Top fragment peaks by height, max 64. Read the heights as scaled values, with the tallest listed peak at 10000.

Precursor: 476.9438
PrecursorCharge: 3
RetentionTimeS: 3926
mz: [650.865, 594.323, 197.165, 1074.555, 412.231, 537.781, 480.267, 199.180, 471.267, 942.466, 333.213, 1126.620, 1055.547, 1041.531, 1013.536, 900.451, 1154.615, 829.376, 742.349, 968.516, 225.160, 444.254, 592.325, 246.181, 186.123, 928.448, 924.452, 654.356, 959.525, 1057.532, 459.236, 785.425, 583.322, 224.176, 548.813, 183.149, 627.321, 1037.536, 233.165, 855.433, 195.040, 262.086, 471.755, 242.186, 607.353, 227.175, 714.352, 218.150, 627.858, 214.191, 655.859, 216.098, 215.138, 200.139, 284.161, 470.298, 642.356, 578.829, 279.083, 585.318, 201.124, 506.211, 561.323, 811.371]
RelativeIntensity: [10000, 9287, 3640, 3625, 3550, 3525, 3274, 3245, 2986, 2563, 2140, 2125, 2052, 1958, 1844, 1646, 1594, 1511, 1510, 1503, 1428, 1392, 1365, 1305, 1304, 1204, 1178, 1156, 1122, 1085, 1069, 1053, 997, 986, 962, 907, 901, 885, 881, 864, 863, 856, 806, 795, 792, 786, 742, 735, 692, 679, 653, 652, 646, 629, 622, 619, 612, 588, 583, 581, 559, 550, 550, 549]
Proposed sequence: KLIDQNRVESVK
Confidence: 99%
Also possible: n/a
Elemental formula: C61H109N19O20 | Theoretical neutral mass: 1427.8096 Da | Explained intensity: 52% | Bond coverage: 7 of 11 | Observed mass: 1427.810 Da | Order not shown by the fragments: Q5-R7, V8-E9, V11-K12
Peak assignments:
650.865 y11^2+
594.323 y10^2+
1074.555 y9
537.781 y9^2+
480.267 y8^2+
199.180 internal LI-CO
471.267 precursor-NH3^3+
333.213 y3
225.160 b2-NH3
592.325 b10^2+
246.181 y2
959.525 y8
1057.532 y9-NH3
583.322 b10-H2O^2+
224.176 b2-H2O
548.813 b9^2+
471.755 y8-NH3^2+
242.186 b2
227.175 internal LI
214.191 a2
470.298 b4
642.356 y11-NH3^2+
585.318 y10-H2O^2+
561.323 y5

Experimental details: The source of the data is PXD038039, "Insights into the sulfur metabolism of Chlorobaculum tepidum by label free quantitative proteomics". The sample under study is from Chlorobaculum tepidum TLS. Recorded for this sample: material: whole cell lysate; time: 40 hours post incubation. Protease: trypsin. Fragmentation was done with HCD.